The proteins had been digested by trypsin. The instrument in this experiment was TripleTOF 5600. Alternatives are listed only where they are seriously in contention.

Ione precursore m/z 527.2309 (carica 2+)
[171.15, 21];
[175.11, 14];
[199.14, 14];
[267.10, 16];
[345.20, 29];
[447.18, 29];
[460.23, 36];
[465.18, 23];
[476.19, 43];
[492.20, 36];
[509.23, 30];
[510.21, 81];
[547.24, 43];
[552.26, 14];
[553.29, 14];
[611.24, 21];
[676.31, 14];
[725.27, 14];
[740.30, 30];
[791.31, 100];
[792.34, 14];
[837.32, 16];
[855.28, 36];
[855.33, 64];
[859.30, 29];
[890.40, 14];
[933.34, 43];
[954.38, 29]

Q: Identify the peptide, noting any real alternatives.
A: VVDESDM(ox)SR (99%)

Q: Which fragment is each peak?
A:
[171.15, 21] a2;
[175.11, 14] ?;
[199.14, 14] b2;
[267.10, 16] ?;
[345.20, 29] ?;
[447.18, 29] ?;
[460.23, 36] ?;
[465.18, 23] ?;
[476.19, 43] ?;
[492.20, 36] ?;
[509.23, 30] ?;
[510.21, 81] ?;
[547.24, 43] y5-CH4SO;
[552.26, 14] ?;
[553.29, 14] ?;
[611.24, 21] y5;
[676.31, 14] ?;
[725.27, 14] ?;
[740.30, 30] y6;
[791.31, 100] ?;
[792.34, 14] ?;
[837.32, 16] y7-H2O;
[855.28, 36] ?;
[855.33, 64] y7;
[859.30, 29] ?;
[890.40, 14] ?;
[933.34, 43] ?;
[954.38, 29] y8

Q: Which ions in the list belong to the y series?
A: y5, y6, y7 and y8.

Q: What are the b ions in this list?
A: b2.